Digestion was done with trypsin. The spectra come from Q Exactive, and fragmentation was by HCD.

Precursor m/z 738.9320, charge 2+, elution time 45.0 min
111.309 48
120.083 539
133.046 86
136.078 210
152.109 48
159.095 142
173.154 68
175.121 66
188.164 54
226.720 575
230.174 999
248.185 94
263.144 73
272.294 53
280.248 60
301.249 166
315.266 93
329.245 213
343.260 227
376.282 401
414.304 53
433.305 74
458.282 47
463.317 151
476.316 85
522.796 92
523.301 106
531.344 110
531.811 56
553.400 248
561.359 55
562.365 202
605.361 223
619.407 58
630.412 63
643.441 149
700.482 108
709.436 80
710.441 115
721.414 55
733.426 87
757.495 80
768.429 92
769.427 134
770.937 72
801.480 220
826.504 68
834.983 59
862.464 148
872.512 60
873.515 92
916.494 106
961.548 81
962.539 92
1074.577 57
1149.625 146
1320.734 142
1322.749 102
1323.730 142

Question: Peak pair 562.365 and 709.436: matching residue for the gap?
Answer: Taking the difference yields 147.071, in agreement with phenylalanine (F), residue mass 147.068.

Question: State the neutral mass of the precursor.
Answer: Applying (m/z − 1.00728) × 2 yields 1475.849 Da.

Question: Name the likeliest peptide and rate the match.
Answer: [+229.1629]-VFEYFWK[+229.1629] (almost certain)

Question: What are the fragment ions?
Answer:
120.08: F immonium
136.08: Y immonium
159.10: W immonium
230.17: cleaved tag
301.25: a1
329.25: b1
376.28: y1
476.32: b2
562.37: y2
605.36: b3
709.44: y3
768.43: b4

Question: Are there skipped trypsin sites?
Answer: Zero.